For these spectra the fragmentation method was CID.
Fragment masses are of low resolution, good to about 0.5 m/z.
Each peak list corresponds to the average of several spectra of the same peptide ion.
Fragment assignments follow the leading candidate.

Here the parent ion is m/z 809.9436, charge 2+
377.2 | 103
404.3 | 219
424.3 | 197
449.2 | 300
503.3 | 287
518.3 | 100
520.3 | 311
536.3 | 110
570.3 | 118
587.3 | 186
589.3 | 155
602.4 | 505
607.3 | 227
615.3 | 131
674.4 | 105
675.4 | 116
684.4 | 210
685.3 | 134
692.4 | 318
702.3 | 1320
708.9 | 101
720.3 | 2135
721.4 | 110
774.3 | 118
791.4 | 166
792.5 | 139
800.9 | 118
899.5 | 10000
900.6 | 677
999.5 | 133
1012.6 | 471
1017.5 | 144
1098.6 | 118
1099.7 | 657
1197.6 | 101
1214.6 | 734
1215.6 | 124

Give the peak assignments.
404.3 = y4+; 503.3 = y5+; 602.4 = y6+; 899.5 = y9+; 1012.6 = y10+; 1099.7 = y11+; 1214.6 = y12+; 520.3 = b5+; 607.3 = b6+; 720.3 = b7+; 1017.5 = b10+; 684.4 = y7-NH3+; 702.3 = b7-H2O+; 692.4 = a7+; 721.4 = b7+ M+1; 900.6 = y9+ M+1

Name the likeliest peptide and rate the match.
ALGYDSIPTVVVAASR, probability 99%